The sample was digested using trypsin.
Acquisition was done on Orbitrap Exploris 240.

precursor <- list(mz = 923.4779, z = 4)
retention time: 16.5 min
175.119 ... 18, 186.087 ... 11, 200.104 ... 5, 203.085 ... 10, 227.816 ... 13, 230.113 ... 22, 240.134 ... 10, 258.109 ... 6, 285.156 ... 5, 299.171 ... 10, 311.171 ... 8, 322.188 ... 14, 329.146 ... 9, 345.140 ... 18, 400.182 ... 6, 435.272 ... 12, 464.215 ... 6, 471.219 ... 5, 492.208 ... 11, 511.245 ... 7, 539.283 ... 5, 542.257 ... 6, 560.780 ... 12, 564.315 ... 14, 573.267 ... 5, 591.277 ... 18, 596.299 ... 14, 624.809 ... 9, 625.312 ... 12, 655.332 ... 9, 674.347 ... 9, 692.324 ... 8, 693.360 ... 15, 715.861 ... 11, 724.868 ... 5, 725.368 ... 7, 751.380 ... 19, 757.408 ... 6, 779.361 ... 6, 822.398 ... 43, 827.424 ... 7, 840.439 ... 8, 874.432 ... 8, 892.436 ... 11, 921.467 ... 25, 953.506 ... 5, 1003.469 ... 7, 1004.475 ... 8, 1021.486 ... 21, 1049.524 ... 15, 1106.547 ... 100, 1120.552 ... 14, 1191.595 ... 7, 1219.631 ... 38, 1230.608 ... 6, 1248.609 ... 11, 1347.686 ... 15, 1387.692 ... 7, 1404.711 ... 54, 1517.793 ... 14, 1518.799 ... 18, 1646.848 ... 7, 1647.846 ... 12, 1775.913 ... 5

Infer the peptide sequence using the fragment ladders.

With m/z 923.4779 and charge 4+, the precursor has a neutral mass of 3689.882 Da.

y fragments, read from the C-terminus, starting with one water and one proton (19.018):
y1 175.119: +156.101 = R
y2 322.188: +147.069 = F
y3 435.272: +113.084 = L/I
y4 564.315: +129.043 = E
y5 693.360: +129.045 = E
y6 822.398: +129.038 = E
y7 921.467: +99.069 = V
y8 1049.524: +128.057 = Q
y9 1106.547: +57.023 = G
y10 1219.631: +113.084 = L/I
y12 1404.711: +185.080 = perhaps A + N, or G + Q (order unknown)
y13 1517.793: +113.082 = L/I
y14 1646.848: +129.055 = E
From the final y ion to the whole peptide (MH+): 2044.04 = a gap, not read here

Here is the b series, read from the N-terminus and starting from a proton (1.007):
b2 230.113: +229.106 = perhaps Q + T (order unknown)
b3 345.140: +115.027 = D
b4 492.208: +147.068 = F
b5 591.277: +99.069 = V
b6 692.324: +101.047 = T
b7 779.361: +87.037 = S
b8 892.436: +113.075 = L/I
b9 1021.486: +129.050 = E
b10 1120.552: +99.066 = V
b11 1191.595: +71.043 = A
b12 1248.609: +57.014 = G
b13 1347.686: +99.077 = V

Given the precursor mass, the b ion at 1347.686 and the y ion at 1646.848 break bonds that are 697.36 apart: a gap, not read here

From these steps alone: [229.106]DFVTSLEVAGV[697.36]EL[185.080]LGQVEEELFR. Any L could be I.

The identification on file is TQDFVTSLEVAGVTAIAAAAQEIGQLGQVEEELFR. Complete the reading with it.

Gap 229.106 -> TQ (229.106)
Gap 697.36 -> TAIAAAAQ (697.376)
Gap 185.080 -> GQ (185.080)
The whole peptide comes to 3689.879 Da, against 3689.882 measured.

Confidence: 98%
What each peak is: 175.119 [y(1)], 186.087 [int. GQ], 200.104 [int. AQ], 230.113 [b(2)], 258.109 [int. QE], 285.156 [int. GQV], 299.171 [int. IGQ], 322.188 [y(2)], 329.146 [int. AQE], 345.140 [b(3)], 400.182 [int. AAQE], 435.272 [y(3)], 464.215 [a(4)], 492.208 [b(4)], 564.315 [y(4)], 573.267 [b(5)-H2O], 591.277 [b(5)], 674.347 [y(11)(2+)], 692.324 [b(6)], 693.360 [y(5)], 779.361 [b(7)], 822.398 [y(6)], 874.432 [b(8)-H2O], 892.436 [b(8)], 921.467 [y(7)], 1003.469 [b(9)-H2O], 1004.475 [b(9)-H2O+i], 1021.486 [b(9)], 1049.524 [y(8)], 1106.547 [y(9)], 1120.552 [b(10)], 1191.595 [b(11)], 1219.631 [y(10)], 1230.608 [b(12)-H2O], 1248.609 [b(12)], 1347.686 [b(13)], 1387.692 [y(12)-NH3], 1404.711 [y(12)], 1517.793 [y(13)], 1518.799 [y(13)+i], 1646.848 [y(14)], 1647.846 [y(14)+i]